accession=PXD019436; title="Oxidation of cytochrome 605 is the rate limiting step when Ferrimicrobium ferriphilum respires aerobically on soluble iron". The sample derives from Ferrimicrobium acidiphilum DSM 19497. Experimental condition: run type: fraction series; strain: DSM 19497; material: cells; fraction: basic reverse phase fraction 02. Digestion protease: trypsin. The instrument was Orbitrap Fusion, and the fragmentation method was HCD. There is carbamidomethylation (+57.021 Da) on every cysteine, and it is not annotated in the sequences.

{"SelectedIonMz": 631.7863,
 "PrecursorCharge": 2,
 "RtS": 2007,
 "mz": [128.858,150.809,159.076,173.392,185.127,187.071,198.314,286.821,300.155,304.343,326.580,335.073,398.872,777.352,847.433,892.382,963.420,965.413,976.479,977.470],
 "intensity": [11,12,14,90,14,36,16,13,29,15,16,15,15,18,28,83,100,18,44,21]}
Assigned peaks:
m/z 777.35: y6
m/z 892.38: y7
m/z 963.42: y8
m/z 187.07: b2
m/z 300.16: b3
m/z 159.08: a2
m/z 185.13: internal LA
Peptide: GELADDDW[+15.9949]LGR
How sure: 0.35
Observed mass: 1261.558 Da